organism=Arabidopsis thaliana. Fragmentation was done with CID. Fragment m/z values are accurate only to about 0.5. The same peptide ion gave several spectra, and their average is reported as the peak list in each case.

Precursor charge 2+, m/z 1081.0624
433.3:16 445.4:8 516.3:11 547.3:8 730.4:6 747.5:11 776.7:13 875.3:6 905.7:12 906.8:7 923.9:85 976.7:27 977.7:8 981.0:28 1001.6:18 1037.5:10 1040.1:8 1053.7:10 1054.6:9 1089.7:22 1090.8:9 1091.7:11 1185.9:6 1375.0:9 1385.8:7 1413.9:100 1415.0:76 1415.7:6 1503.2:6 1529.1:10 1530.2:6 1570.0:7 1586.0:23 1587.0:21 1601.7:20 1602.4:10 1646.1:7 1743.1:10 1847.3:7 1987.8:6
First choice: ISNPYGDPN[Deamidated]ILAEFIAGQLK
Confidence: 0.95
Formula: C99H153N23O31 | Monoisotopic mass: 2160.1103 Da | Intensity explained: 56% | From protein: Small ribosomal subunit protein uS3c (rps3, P56798) | Species: Arabidopsis thaliana | Residues whose order the peaks leave open: I1-S2, P4-Y5, G6-D7, P8-I10, F14-I15, G17-K20
Identified fragments:
y4: 445.4
y5: 516.3
y7: 776.7
y8: 905.7
y9: 976.7
y10: 1089.7
y13: 1415.0
y15: 1587.0
y17: 1847.3
y17^2+: 923.9
y18^2+: 981.0
b7: 747.5
b13: 1385.8
b15: 1646.1
y15-17: 1570.0
b7-17: 730.4
a5: 547.3
y8 M+1: 906.8
y9 M+1: 977.7
y10 M+1: 1090.8